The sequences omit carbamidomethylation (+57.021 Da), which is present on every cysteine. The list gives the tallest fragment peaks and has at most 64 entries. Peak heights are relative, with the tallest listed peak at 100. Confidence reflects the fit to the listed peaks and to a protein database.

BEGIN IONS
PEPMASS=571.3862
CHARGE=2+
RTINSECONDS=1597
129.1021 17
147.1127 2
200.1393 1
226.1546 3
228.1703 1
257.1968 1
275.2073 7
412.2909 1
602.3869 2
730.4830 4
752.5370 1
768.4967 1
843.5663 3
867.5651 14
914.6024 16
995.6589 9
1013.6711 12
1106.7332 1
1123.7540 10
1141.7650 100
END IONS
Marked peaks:
- precursor, 1141.7650
- y1-H2O, 129.1021
- y8, 914.6024
- b8, 867.5651
- y9, 1013.6711
- b9, 995.6589
- y2, 275.2073
- y6, 730.4830
- y7, 843.5663
- y1, 147.1127
- y5, 602.3869
- b4, 412.2909
- y2-H2O, 257.1968
- b7, 752.5370
- b2, 228.1703
Best match: KVAIKVIDKK (prob. 99%)
Mods: none
Molecular formula: C53H100N14O13
Calculated monoisotopic mass: 1140.7594 Da
Precursor error: -1.4 ppm
Matched intensity: 92%
Cleavages seen: 8 of 9
From protein: Hormonally up-regulated neu tumor-associated kinase (HUNK, P57058)
Taxon: Homo sapiens
Neutral mass: 1140.758 Da
Order taken from the database: V6-I7

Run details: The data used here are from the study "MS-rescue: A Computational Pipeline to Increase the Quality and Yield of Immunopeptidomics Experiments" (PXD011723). The material is from Homo sapiens. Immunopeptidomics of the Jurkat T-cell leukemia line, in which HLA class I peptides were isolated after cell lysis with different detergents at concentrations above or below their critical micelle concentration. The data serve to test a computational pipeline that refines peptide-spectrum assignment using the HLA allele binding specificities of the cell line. The sample: strain: Jurkat; material: cells; health: T-cell acute lymphoblastic leukemia; treatment: lysis with sodium deoxycholate; dose: 0.25% (w/v); extract: HLA class I immunoprecipitation (W6/32); fraction: pooled odd fractions. Was there a digestion step? No, the peptides were measured without protease treatment. Data were collected on Orbitrap Fusion Lumos.